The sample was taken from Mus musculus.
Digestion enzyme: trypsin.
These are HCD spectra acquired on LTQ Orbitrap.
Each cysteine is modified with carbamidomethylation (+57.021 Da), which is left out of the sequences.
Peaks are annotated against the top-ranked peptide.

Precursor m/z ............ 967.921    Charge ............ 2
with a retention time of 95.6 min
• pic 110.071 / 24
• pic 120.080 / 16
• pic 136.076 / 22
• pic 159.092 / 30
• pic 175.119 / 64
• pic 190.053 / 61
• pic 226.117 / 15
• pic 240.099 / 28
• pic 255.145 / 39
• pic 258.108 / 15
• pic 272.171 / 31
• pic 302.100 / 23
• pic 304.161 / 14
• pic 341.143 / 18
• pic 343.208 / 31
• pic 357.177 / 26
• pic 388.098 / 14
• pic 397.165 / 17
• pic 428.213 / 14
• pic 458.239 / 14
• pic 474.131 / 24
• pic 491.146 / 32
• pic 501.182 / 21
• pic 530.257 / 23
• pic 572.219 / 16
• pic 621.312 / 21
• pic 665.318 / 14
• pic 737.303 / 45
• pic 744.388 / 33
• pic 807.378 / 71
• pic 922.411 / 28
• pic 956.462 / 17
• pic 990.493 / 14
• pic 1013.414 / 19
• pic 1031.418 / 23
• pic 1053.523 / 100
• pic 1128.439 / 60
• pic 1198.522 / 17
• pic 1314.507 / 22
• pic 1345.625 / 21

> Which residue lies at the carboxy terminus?
R = arginine.

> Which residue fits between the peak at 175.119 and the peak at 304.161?
Measured gap 129.042 versus residue mass 129.043: a match to glutamate (E).

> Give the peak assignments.
175.119: y1; 304.161: y2; 530.257: y4; 744.388: y6; 956.462: y8; 1053.523: y9; 1345.625: y11; 190.053: b1; 491.146: b4; 302.100: internal EDG; 136.076: Imm-Y

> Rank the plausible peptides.
  [Acetyl]-M[Oxidation]EDGVYEPPDLTPEER	0.99